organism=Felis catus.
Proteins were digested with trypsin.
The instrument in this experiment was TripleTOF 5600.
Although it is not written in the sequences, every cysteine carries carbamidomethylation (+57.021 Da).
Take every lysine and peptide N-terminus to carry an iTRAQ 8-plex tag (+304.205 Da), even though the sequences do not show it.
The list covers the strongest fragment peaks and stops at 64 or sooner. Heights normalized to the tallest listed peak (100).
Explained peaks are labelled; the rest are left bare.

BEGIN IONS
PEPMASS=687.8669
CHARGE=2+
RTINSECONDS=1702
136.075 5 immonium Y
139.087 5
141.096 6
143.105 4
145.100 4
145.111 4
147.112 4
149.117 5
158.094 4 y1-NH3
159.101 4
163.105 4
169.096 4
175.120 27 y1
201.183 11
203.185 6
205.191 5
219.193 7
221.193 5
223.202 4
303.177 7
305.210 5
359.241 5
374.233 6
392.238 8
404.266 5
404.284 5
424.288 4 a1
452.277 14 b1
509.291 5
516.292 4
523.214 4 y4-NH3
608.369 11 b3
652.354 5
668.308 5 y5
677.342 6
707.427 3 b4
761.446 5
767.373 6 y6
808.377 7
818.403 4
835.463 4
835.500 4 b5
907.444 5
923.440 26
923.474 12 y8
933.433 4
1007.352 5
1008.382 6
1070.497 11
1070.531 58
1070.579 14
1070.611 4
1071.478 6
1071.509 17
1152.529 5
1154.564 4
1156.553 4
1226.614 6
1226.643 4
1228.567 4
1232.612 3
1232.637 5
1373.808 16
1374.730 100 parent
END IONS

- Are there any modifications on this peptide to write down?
  No, none to report.

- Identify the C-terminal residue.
  Arginine [R].

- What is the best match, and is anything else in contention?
  FGVVQYSDR
Estimated probability: 99%

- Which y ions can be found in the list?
  y1, y5, y6 and y8.

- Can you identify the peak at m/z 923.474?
  m/z 923.474 is assigned as y8, that is, the last 8 residues (GVVQYSDR), charge 1+.

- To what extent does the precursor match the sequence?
  The calculated m/z comes out at 687.8696, for an error of -3.9 ppm.

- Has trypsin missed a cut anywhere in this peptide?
  None present.